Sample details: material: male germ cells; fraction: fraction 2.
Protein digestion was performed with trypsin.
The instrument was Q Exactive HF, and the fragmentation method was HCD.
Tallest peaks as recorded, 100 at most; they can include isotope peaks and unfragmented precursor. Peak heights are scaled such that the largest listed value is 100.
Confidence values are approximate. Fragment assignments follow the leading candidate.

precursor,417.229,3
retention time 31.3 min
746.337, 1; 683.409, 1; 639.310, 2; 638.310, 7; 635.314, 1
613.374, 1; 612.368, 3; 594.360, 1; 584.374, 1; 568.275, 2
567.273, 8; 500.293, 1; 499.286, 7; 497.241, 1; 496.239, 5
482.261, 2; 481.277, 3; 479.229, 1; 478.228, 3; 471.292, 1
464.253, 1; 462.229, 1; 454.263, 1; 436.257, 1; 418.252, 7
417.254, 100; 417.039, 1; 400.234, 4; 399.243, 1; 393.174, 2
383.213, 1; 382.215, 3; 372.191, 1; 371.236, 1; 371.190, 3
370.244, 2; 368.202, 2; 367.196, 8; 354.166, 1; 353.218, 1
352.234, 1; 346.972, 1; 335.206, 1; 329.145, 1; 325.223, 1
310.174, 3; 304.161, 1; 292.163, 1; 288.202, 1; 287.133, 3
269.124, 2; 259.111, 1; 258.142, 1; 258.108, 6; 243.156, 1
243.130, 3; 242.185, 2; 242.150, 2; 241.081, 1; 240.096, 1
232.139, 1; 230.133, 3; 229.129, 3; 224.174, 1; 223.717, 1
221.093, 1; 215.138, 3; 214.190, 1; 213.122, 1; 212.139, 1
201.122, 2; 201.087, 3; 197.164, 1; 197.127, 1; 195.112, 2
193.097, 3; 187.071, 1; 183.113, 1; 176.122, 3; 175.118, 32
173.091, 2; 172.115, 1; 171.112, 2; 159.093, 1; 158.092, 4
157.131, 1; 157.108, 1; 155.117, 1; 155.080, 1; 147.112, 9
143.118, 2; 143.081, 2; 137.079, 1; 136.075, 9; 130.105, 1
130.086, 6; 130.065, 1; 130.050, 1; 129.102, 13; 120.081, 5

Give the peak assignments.
- 147.112: y1
- 310.174: y2
- 367.196: y3
- 496.239: y4
- 567.273: y5
- 638.310: y6
- 242.185: b2
- 370.244: b3
- 499.286: b4
- 612.368: b5
- 683.409: b6
- 129.102: y1-H2O
- 130.086: y1-NH3
- 292.163: y2-H2O
- 478.228: y4-H2O
- 224.174: b2-H2O
- 352.234: b3-H2O
- 353.218: b3-NH3
- 481.277: b4-H2O
- 482.261: b4-NH3
- 594.360: b5-H2O
- 214.190: a2
- 471.292: a4
- 584.374: a5
- 240.096: internal-AEG-H2O
- 258.108: internal-AEG
- 329.145: internal-AAEG
- 371.190: internal-LQE
- 136.075: imm. Y
- 137.079: imm. Y 13C
- 259.111: internal-AEG 13C
- 368.202: y3 13C
- 372.191: internal-LQE 13C
- 479.229: y4-H2O 13C
- 497.241: y4 13C
- 500.293: b4 13C
- 568.275: y5 13C
- 613.374: b5 13C
- 639.310: y6 13C

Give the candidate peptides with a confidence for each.
KLQELAAEGYK (0.99)

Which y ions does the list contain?
y1, y2, y3, y4, y5 and y6.

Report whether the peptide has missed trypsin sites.
Yes, 1; the enzyme did not cut after K1.

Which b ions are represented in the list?
b2, b3, b4, b5 and b6.

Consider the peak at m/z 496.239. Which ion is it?
The m/z 496.239 peak is y4, meaning the last 4 residues (EGYK), charge 1+.